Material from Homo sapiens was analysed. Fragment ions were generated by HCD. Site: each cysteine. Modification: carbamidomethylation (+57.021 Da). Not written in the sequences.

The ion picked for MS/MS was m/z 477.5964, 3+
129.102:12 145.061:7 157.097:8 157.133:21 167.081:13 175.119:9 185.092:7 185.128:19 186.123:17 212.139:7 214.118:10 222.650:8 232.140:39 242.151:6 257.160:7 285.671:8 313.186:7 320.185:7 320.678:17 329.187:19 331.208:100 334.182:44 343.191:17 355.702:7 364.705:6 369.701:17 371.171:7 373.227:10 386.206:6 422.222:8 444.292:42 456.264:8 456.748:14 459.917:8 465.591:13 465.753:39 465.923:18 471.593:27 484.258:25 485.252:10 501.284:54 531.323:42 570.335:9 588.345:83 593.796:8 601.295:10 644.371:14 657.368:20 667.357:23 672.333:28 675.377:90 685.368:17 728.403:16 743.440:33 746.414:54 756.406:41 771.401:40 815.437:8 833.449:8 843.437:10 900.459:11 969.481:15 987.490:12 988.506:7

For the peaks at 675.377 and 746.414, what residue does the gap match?
The spacing of 71.037 matches alanine (A), whose residue mass is 71.037.

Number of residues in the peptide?
It contains 14 residues.

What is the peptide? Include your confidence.
#1 KMIQPSASGSLVGR (very high, 99%)

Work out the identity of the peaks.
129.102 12 internal VG-CO
145.061 7 internal SG
157.097 8 internal VG
157.133 21 unassigned
167.081 13 internal PS-H2O
175.119 9 y1
185.092 7 internal PS
185.128 19 unassigned
186.123 17 unassigned
212.139 7 unassigned
214.118 10 unassigned
222.650 8 y4++
232.140 39 y2
242.151 6 internal IQ
257.160 7 y5-H2O++
285.671 8 y6-H2O++
313.186 7 unassigned
320.185 7 unassigned
320.678 17 unassigned
329.187 19 y7-H2O++
331.208 100 y3
334.182 44 b6-H2O++
343.191 17 b6++
355.702 7 unassigned
364.705 6 y8-H2O++
369.701 17 b7-H2O++
371.171 7 unassigned
373.227 10 b3
386.206 6 unassigned
422.222 8 b8++
444.292 42 y4
456.264 8 unassigned
456.748 14 y10-H2O++
459.917 8 unassigned
465.591 13 unassigned
465.753 39 y10++
465.923 18 unassigned
471.593 27 parent-H2O+++
484.258 25 b4-NH3
485.252 10 unassigned
501.284 54 b4
531.323 42 y5
570.335 9 y6-H2O
588.345 83 y6
593.796 8 unassigned
601.295 10 unassigned
644.371 14 unassigned
657.368 20 y7-H2O
667.357 23 b6-H2O
672.333 28 unassigned
675.377 90 y7
685.368 17 b6
728.403 16 y8-H2O
743.440 33 unassigned
746.414 54 y8
756.406 41 b7
771.401 40 unassigned
815.437 8 y9-H2O
833.449 8 y9
843.437 10 b8
900.459 11 b9
969.481 15 b10-H2O
987.490 12 b10
988.506 7 unassigned

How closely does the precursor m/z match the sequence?
Theory gives m/z 477.5977; the error is then -2.6 ppm.

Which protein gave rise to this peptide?
Geminin (GMNN, O75496), residues 27 to 40.

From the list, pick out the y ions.
y1, y2, y3, y4, y5, y6, y7, y8, y9 and y10.